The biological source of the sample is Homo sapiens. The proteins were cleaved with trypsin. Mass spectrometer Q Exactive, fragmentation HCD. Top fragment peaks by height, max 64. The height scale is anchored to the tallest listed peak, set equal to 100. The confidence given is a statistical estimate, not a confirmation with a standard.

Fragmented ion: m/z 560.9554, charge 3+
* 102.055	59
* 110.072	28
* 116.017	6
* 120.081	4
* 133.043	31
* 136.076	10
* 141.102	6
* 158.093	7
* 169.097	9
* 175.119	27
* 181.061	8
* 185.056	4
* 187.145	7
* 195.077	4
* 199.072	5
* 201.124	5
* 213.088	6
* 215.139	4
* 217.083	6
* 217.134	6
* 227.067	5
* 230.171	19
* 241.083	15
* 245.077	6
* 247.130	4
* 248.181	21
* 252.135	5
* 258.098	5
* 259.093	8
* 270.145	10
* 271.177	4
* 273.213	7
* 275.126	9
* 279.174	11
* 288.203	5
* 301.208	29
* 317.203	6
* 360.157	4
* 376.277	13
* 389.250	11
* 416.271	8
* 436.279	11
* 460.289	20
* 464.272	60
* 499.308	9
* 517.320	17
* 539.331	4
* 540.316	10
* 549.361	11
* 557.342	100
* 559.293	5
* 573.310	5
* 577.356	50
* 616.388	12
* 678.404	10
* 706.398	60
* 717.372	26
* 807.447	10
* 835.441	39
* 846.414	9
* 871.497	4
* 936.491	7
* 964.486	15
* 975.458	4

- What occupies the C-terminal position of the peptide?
  The residue is arginine (R).

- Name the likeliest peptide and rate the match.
  [TMT6plex]-AYLEEEC[Carbamidomethyl]PATLR
Confidence in the match: 99%

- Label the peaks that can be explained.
  557.342: y5, 464.272: b2, 706.398: b4, 102.055: E immonium, 577.356: b3, 835.441: b5, 133.043: C(cam) immonium, 301.208: b1, 175.119: y1, 717.372: y6, 460.289: y4, 230.171: intact tag, 964.486: b6, 241.083: internal-EE-H2O, 549.361: a3, 279.174: y5++, 436.279: a2, 389.250: y3, 807.447: a5, 678.404: a4, 136.076: Y immonium, 270.145: internal-PAT, 540.316: y5-NH3, 846.414: y7, 169.097: internal-PA, 259.093: internal-EE, 273.213: a1, 158.093: y1-NH3, 936.491: a6, 187.145: internal-TL-CO, 141.102: internal-PA-CO, 252.135: internal-PAT-H2O, 288.203: y2, 215.139: internal-TL, 975.458: y8, 271.177: y2-NH3, 539.331: y5-H2O

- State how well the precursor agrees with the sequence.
  The calculated m/z is 560.9537, so the error is +3.1 ppm.

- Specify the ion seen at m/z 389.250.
  m/z 389.250, ion y3, the last 3 residues (TLR), charge 1+.

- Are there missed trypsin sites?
  It has none.

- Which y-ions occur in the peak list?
  y1, y2, y3, y4, y5, y6, y7 and y8.